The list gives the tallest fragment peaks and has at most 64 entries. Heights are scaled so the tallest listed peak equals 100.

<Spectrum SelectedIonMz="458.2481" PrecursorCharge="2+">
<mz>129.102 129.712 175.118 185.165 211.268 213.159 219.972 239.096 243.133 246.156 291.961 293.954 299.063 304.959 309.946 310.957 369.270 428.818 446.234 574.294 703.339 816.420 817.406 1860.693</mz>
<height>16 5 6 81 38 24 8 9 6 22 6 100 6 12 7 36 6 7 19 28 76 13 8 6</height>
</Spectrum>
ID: VLEQAEAR (confident, 99%)
Modifications: none | Molecular formula: C38H66N12O14 | Precursor mass error: -0.5 ppm | Share of listed intensity explained: 50% | Species: Bacillus subtilis | Neutral mass: 914.482 Da | Order not fixed by the main ion series: A5-E6
Fragment annotation: {"175.118": "y(1)", "246.156": "y(2)", "446.234": "y(4)", "574.294": "y(5)", "703.339": "y(6)", "816.420": "y(7)", "213.159": "b(2)", "185.165": "a(2)", "243.133": "int(LE)"}

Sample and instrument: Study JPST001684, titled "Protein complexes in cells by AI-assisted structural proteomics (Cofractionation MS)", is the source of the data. Biological source: Bacillus subtilis subsp. subtilis str. 168. Sample conditions: strain: 168. Peptides were produced with trypsin as the protease. MS instrument: Q Exactive.